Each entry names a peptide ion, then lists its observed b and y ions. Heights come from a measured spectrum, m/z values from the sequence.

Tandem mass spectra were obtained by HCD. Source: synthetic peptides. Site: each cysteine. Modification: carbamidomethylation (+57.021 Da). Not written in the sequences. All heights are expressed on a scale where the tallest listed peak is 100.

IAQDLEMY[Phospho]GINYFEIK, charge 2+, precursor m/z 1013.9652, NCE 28
147.113: 21 (y1)
185.128: 17 (b2)
260.197: 51 (y2)
313.187: 14 (b3)
389.239: 19 (y3)
428.214: 84 (b4)
536.308: 46 (y4)
699.371: 16 (y5)
813.414: 60 (y6)
983.520: 81 (y8)
1226.549: 75 (y9)
1357.590: 100 (y10)
1486.632: 25 (y11)
1599.716: 21 (y12)
1714.743: 20 (y13)

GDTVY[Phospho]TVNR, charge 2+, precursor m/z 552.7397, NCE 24
173.056: 3 (b2)
175.119: 3 (y1)
274.103: 20 (b3)
289.162: 7 (y2)
373.172: 8 (b4)
388.230: 5 (y3)
416.192: 22 (y6++)
466.716: 53 (y7++)
489.278: 18 (y4)
524.229: 1 (y8++)
616.201: 3 (b5)
732.308: 100 (y5)
831.376: 21 (y6)
932.424: 5 (y7)

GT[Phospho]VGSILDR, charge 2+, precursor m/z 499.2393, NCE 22
175.119: 4 (y1)
239.043: 7 (b2)
290.146: 7 (y2)
380.222: 7 (y7++)
395.133: 2 (b4)
403.230: 17 (y3)
470.729: 1 (y8++)
516.314: 13 (y4)
603.346: 15 (y5)
660.367: 100 (y6)
759.436: 19 (y7)